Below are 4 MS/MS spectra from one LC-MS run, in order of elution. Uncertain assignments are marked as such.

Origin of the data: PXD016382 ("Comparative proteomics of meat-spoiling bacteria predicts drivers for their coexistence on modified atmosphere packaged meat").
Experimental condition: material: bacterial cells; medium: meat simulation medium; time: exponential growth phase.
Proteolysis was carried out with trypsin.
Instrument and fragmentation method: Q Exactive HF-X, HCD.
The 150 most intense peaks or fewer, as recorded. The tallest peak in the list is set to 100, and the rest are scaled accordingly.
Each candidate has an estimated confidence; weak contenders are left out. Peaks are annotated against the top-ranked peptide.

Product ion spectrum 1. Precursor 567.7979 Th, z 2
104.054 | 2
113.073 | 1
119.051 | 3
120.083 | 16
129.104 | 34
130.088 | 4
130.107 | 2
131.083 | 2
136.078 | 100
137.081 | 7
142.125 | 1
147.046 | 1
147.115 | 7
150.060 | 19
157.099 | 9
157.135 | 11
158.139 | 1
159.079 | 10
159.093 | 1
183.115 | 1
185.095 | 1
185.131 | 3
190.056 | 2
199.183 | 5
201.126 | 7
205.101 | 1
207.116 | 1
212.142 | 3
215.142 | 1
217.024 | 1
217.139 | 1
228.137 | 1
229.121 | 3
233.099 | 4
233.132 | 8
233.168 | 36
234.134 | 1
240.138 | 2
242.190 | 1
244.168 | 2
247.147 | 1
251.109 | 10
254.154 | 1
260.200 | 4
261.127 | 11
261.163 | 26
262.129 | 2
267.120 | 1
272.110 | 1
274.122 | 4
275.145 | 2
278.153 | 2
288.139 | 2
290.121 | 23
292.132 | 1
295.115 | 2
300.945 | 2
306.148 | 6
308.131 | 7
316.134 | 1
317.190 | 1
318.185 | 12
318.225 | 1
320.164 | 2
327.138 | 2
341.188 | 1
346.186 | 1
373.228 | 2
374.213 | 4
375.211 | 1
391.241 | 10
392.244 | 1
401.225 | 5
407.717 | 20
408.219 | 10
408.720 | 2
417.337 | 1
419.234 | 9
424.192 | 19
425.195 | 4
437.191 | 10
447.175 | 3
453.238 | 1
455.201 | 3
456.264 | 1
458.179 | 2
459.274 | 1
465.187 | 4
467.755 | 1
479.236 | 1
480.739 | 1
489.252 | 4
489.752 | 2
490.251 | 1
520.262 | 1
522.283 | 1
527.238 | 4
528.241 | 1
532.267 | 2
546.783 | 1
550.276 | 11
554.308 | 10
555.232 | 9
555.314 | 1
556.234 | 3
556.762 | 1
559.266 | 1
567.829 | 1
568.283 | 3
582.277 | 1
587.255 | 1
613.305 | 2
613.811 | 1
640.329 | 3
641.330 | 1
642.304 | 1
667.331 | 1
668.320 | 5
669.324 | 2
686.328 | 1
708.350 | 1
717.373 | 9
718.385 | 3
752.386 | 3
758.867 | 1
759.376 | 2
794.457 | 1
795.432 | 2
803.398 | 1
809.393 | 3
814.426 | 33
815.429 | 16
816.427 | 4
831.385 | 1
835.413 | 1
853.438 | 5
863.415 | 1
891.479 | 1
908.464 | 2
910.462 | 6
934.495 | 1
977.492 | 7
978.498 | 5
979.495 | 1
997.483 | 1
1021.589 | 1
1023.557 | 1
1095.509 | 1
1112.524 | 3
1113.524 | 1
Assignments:
147.12  y(1)
260.20  y(2)
391.24  y(3)
554.31  y(4)
717.37  y(5)
814.43  y(6)
407.72  y(6)^2
977.49  y(7)
489.25  y(7)^2
157.10  b(2)
320.16  b(3)
130.09  y(1)-NH3
242.19  y(2)-H2O
374.21  y(3)-NH3
480.74  y(7)-NH3^2
129.10  a(2)
424.19  internal-YPY
458.18  internal-YYM
555.23  internal-PYYM
587.26  internal-YPYY
668.32  internal-PYYML
104.05  immonium M
136.08  immonium Y
130.11  a(2) isotope
137.08  immonium Y isotope
392.24  y(3) isotope
408.22  y(6)^2 isotope
408.72  y(6)^2 2nd isotope
425.20  internal-YPY isotope
489.75  y(7)^2 isotope
490.25  y(7)^2 2nd isotope
555.31  y(4) isotope
556.23  internal-PYYM isotope
669.32  internal-PYYML isotope
815.43  y(6) isotope
816.43  y(6) 2nd isotope
978.50  y(7) isotope
979.50  y(7) 2nd isotope
Top hit: GVYPYYMLK as its M+1 isotope
Probability: 99%
Next best: -

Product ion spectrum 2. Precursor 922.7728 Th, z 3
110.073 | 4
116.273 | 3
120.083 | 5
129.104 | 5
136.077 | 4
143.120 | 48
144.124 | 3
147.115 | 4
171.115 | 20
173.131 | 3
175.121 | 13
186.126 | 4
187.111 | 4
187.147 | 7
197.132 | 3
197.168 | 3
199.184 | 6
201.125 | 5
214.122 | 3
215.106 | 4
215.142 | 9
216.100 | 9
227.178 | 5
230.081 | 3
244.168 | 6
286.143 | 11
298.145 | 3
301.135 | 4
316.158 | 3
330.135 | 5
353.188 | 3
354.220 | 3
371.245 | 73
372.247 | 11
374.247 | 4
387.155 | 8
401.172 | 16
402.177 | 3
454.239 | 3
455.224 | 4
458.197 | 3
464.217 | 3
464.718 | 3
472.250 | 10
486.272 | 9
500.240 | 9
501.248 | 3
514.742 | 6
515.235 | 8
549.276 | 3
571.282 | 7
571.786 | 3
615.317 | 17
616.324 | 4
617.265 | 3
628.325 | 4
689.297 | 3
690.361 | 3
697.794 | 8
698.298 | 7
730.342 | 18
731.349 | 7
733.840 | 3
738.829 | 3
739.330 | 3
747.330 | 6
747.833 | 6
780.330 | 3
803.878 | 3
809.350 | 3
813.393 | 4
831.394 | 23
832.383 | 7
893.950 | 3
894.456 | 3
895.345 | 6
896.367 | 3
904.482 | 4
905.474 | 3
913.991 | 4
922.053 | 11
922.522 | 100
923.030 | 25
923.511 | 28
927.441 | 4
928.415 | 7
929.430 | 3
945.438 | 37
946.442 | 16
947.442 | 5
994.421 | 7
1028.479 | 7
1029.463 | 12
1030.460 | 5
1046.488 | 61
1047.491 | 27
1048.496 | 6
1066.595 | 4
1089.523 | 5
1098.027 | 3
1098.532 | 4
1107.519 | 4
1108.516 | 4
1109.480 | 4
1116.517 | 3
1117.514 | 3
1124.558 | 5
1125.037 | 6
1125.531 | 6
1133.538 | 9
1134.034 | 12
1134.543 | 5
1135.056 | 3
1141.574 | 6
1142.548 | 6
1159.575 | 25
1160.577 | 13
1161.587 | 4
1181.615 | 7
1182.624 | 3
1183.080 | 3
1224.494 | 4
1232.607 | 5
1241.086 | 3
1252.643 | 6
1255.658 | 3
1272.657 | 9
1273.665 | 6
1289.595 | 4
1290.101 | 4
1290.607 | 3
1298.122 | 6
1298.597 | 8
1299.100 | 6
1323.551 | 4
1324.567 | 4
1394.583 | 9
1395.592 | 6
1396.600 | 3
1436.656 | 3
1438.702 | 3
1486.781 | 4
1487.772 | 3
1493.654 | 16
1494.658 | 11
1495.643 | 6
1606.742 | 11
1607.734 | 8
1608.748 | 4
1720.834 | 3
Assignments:
175.12  y(1)
371.25  y(3)
186.13  y(3)^2
486.27  y(4)
615.32  y(5)
730.34  y(6)
831.39  y(7)
945.44  y(8)
1046.49  y(9)
1159.58  y(10)
1272.66  y(11)
893.95  y(15)^2
1098.03  y(18)^2
1133.54  y(19)^2
1183.08  y(20)^2
171.12  b(2)
286.14  b(3)
401.17  b(4)
500.24  b(5)
571.28  b(6)
1394.58  b(12)
697.79  b(12)^2
1493.65  b(13)
747.33  b(13)^2
1606.74  b(14)
803.88  b(14)^2
354.22  y(3)-NH3
813.39  y(7)-H2O
928.42  y(8)-NH3
464.22  y(8)-H2O^2
1028.48  y(9)-H2O
1029.46  y(9)-NH3
514.74  y(9)-H2O^2
515.24  y(9)-NH3^2
1141.57  y(10)-H2O
1142.55  y(10)-NH3
628.33  y(11)-NH3^2
1125.04  y(19)-NH3^2
1289.60  y(22)-NH3^2
143.12  a(2)
472.25  a(5)
187.11  internal-DV-CO
187.15  internal-LT-CO
197.13  internal-PV
199.18  internal-LL-CO
215.11  internal-DV
215.14  internal-LT
216.10  internal-TN
227.18  internal-LL
301.14  internal-YH
330.14  internal-DDV
110.07  immonium H
136.08  immonium Y
144.12  a(2) isotope
372.25  y(3) isotope
402.18  b(4) isotope
464.72  y(8)-H2O^2 isotope
501.25  b(5) isotope
616.32  y(5) isotope
698.30  b(12)^2 isotope
731.35  y(6) isotope
747.83  b(13)^2 isotope
894.46  y(15)^2 isotope
946.44  y(8) isotope
947.44  y(8) 2nd isotope
1030.46  y(9)-NH3 isotope
1047.49  y(9) isotope
1048.50  y(9) 2nd isotope
1098.53  y(18)^2 isotope
1125.53  y(19)-NH3^2 isotope
1134.03  y(19)^2 isotope
1134.54  y(19)^2 2nd isotope
1160.58  y(10) isotope
1161.59  y(10) 2nd isotope
1273.67  y(11) isotope
1290.10  y(22)-NH3^2 isotope
1290.61  y(22)-NH3^2 2nd isotope
1395.59  b(12) isotope
1396.60  b(12) 2nd isotope
1494.66  b(13) isotope
1607.73  b(14) isotope
1608.75  b(14) 2nd isotope
Top hit: GIDDVANMYHYDVLLTNTDEDPVR as its M+1 isotope
Probability: 99%
Next best: -

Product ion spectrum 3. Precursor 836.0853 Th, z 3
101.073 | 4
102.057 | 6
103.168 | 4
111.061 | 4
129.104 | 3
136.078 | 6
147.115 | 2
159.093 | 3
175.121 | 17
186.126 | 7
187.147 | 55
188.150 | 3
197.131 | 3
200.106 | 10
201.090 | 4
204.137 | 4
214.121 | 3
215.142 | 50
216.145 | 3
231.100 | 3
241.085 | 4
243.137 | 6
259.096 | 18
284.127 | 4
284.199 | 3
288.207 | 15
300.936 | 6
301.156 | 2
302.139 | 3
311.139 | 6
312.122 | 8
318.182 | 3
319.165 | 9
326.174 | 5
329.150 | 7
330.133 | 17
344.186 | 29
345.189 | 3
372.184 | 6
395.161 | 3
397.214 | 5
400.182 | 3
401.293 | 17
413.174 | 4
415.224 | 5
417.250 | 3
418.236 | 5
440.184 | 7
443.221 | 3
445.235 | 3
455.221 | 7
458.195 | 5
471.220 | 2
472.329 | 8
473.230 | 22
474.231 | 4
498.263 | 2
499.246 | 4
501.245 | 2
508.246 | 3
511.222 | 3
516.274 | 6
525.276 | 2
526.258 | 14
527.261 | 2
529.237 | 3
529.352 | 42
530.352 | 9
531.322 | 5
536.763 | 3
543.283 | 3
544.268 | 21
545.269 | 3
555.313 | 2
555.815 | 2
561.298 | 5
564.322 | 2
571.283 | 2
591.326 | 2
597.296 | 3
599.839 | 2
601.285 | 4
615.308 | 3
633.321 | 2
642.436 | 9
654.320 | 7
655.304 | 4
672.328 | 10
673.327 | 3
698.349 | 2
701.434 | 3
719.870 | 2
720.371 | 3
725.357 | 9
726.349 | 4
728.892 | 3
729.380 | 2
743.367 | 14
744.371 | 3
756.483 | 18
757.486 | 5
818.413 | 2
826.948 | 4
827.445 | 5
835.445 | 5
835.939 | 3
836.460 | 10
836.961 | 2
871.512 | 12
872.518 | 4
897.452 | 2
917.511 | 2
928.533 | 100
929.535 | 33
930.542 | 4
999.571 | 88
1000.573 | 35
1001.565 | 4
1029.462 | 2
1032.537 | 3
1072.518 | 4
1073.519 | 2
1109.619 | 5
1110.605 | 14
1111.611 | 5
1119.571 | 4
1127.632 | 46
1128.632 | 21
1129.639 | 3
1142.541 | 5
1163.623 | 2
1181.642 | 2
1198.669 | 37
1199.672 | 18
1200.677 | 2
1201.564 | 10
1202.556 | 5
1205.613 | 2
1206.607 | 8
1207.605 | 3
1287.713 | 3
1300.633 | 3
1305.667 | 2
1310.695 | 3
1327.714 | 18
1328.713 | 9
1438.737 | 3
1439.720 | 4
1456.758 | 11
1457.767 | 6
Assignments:
147.12  y(1)
204.14  y(2)
319.17  y(3)
418.24  y(4)
531.32  y(5)
701.43  y(7)
917.51  y(9)
1032.54  y(10)
1119.57  y(11)
1206.61  y(12)
1305.67  y(13)
501.25  b(9)^2
1072.52  b(10)
536.76  b(10)^2
1201.56  b(11)
601.29  b(11)^2
1300.63  b(12)
129.10  y(1)-H2O
186.13  y(2)-H2O
301.16  y(3)-H2O
302.14  y(3)-NH3
102.06  immonium E
136.08  immonium Y
1073.52  b(10) isotope
1207.61  y(12) isotope
Top hit: YDSIHGTLNAEVSSDDTGIIVN[+0.9840]GK
Probability: 70%
Next best: -

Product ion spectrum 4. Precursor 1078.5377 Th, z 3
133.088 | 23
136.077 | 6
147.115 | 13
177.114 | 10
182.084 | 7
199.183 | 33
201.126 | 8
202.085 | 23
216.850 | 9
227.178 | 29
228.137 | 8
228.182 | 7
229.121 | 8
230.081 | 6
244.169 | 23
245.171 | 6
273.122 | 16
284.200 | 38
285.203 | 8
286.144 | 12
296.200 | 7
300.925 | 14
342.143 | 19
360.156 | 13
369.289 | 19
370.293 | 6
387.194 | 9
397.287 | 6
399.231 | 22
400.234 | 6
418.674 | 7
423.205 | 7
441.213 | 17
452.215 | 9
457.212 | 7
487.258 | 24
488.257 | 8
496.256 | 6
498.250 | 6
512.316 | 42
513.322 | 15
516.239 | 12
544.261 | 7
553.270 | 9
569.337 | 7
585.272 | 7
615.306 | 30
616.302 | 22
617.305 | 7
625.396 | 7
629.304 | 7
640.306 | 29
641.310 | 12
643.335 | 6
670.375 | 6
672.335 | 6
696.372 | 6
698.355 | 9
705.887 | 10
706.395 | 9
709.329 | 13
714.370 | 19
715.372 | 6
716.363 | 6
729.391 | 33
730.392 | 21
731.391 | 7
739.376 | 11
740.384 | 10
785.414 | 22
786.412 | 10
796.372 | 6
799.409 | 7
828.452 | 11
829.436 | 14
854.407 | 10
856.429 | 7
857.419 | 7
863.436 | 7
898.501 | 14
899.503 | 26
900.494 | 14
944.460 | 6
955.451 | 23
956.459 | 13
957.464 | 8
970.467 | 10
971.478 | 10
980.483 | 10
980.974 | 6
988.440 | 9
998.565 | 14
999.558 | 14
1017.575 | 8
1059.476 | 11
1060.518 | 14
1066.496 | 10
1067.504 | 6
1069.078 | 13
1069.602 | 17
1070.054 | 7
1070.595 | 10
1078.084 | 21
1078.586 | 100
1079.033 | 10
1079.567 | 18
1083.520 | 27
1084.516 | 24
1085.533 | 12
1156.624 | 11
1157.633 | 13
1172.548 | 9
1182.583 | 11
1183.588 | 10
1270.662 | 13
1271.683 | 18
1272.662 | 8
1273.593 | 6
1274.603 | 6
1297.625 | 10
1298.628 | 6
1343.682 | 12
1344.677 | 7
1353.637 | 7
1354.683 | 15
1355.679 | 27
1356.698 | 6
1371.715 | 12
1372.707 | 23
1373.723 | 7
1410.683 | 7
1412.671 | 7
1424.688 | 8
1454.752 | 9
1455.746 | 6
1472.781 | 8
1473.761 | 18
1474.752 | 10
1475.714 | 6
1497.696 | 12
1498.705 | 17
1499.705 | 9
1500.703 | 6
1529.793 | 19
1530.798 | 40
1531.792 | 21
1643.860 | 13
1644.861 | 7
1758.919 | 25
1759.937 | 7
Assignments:
147.12  y(1)
553.27  y(5)
640.31  y(6)
739.38  y(7)
854.41  y(8)
955.45  y(9)
1083.52  y(10)
1182.58  y(11)
1410.68  y(13)
1497.70  y(14)
856.43  y(16)^2
1070.05  y(20)^2
202.09  b(2)
273.12  b(3)
360.16  b(4)
716.36  b(8)
863.44  b(9)
1066.50  y(10)-NH3
342.14  b(4)-H2O
441.21  b(5)-H2O
585.27  b(7)-H2O
698.36  b(8)-H2O
1274.60  b(13)-H2O
641.31  y(6) isotope
740.38  y(7) isotope
956.46  y(9) isotope
957.46  y(9) 2nd isotope
1067.50  y(10)-NH3 isotope
1084.52  y(10) isotope
1183.59  y(11) isotope
1498.71  y(14) isotope
1499.71  y(14) 2nd isotope
1500.70  y(14) 3rd isotope
Top hit: NSASVGSLFNDSLLNTLSNNVQTDVSTSSMK as its M+3 isotope
Probability: 85%
Next best: NSASVGSLFNDSLLN[+0.9840]TLSNNVQTDVSTSSMK as its M+2 isotope (5%)